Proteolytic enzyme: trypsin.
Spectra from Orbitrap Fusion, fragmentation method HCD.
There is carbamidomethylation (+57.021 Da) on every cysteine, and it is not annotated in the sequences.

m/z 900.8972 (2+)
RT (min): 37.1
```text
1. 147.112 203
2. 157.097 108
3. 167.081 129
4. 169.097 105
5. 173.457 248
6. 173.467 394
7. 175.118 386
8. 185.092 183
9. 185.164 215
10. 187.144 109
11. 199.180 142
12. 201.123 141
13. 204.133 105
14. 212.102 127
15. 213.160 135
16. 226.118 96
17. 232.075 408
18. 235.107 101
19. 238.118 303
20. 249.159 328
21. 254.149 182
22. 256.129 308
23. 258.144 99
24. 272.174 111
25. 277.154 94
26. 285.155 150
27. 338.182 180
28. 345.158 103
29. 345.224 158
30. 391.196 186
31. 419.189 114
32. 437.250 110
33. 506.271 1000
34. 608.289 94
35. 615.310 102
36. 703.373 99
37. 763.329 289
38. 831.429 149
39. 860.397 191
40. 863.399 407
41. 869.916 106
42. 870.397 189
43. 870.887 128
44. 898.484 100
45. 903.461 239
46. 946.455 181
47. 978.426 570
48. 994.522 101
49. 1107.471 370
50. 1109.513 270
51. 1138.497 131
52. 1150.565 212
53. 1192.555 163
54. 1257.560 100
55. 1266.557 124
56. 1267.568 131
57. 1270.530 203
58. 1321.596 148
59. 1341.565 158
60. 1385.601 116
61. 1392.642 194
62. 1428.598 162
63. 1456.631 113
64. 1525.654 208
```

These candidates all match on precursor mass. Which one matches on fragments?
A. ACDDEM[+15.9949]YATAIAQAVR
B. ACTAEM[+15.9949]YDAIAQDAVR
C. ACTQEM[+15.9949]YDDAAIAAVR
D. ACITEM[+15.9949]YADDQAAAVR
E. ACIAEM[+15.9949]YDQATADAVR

ACIAEM[+15.9949]YDQATADAVR, listed as E. b and y ions with a match: 3 for A, 4 for B, 3 for C, 5 for D and 10 for E.

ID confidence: 0.99
Identified fragments: 175.118 [y1], 232.075 [b2], 345.158 [b3], 345.224 [y3], 615.310 [y6-NH3], 703.373 [y7], 831.429 [y8], 946.455 [y9], 1109.513 [y10], 1192.555 [y11-CH4SO], 1321.596 [y12-CH4SO], 1385.601 [y12], 1392.642 [y13-CH4SO], 1456.631 [y13]